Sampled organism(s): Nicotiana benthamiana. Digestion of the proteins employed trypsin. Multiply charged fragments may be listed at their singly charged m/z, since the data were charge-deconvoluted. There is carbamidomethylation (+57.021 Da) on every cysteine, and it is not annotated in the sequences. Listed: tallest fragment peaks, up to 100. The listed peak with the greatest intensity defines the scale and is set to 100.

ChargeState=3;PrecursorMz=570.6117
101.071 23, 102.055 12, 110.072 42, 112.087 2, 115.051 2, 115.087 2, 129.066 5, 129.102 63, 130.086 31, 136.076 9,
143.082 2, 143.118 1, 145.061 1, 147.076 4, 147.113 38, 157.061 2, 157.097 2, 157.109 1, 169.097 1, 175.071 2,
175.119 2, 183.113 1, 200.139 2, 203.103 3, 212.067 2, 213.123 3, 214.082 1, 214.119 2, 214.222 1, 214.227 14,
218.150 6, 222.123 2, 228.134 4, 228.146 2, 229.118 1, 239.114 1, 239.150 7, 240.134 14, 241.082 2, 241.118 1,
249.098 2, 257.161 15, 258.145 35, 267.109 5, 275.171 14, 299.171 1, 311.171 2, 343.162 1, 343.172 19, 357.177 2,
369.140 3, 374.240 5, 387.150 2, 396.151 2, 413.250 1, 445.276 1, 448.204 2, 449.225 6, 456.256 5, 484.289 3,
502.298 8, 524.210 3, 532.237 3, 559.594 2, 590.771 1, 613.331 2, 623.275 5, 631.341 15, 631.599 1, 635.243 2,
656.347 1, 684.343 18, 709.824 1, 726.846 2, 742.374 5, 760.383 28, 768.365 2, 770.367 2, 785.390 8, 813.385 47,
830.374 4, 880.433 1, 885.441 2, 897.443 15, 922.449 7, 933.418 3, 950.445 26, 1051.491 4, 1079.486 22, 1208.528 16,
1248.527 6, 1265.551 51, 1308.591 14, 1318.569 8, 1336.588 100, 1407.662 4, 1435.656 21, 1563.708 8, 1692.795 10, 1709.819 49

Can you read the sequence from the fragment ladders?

Precursor m/z 570.6117 at 3+ works out to 1708.813 Da neutral mass.

Beginning at water plus a proton (19.018), read the y ions from the C-terminus:
y1 147.113: +128.095 = K
y2 275.171: +128.058 = Q
y3 374.240: +99.069 = V
y4 445.276: +71.036 = A
y5 502.298: +57.022 = G
y6 631.341: +129.043 = E
y7 760.383: +129.042 = E
y8 897.443: +137.060 = H
Interval from the last y ion to the full peptide (MH+): 812.38 = a stretch of undetermined residues

Stepping through the b ions from the N-terminus, beginning from a proton (1.007):
b2 228.146: +227.139 = possibly A + R, or L/I + N, or Q + V
b3 343.172: +115.026 = D
b4 456.256: +113.084 = L/I
b6 684.343: +228.087 = possibly M + P, or N + N
b7 813.385: +129.042 = E
b8 950.445: +137.060 = H
b9 1079.486: +129.041 = E
b10 1208.528: +129.042 = E
b11 1265.551: +57.023 = G
b12 1336.588: +71.037 = A
b13 1435.656: +99.068 = V
b14 1563.708: +128.052 = Q
Interval from the last b ion to the full peptide (MH+ less H2O): 128.10 = K

Putting the steps together: [227.139]DL[228.087]EHEEGAVQK. This is not a full sequence. L is written for L/I.

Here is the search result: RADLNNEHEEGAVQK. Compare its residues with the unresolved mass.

227.139: RA, 227.138 by calculation
228.087: NN, 228.086 by calculation
Its calculated mass is 1708.813 Da, and the precursor gives 1708.813.

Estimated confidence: very high
Annotation: y1 +K at 147.113, y2 +Q at 275.171, y3 +V at 374.240, y4 +A at 445.276, y5 +G at 502.298, y6 +E at 631.341, y7 +E at 760.383, y8 +H at 897.443, y8^2 at 449.225, b2 +RA at 228.146, b3 +D at 343.172, b4 +L at 456.256, b6 +NN at 684.343, b7 +E at 813.385, b8 +H at 950.445, b9 +E at 1079.486, b10 +E at 1208.528, b11 +G at 1265.551, b12 +A at 1336.588, b13 +V at 1435.656, b14 +Q at 1563.708, y1-18 at 129.102, y1-17 at 130.086, y2-18 at 257.161, y2-17 at 258.145, y6-18 at 613.331, y7-18 at 742.374, y14-18^2 at 768.365, b8-17 at 933.418, b11-17 at 1248.527, b12-18 at 1318.569, b13-17^2 at 709.824, a6 at 656.347, a7 at 785.390, a8 at 922.449, a9 at 1051.491, a12 at 1308.591, a13 at 1407.662, precursor at 1709.819, GA internal at 129.066, LN-28 internal at 200.139, LN internal at 228.134, DL internal at 229.118, EH-28 internal at 239.114, EH-18 internal at 249.098, EH internal at 267.109, AVQ internal at 299.171, DLN internal at 343.162, EGAV internal at 357.177, EEGA internal at 387.150, EHE internal at 396.151, immonium Q at 101.071, immonium E at 102.055, immonium H at 110.072, immonium R-17 at 112.087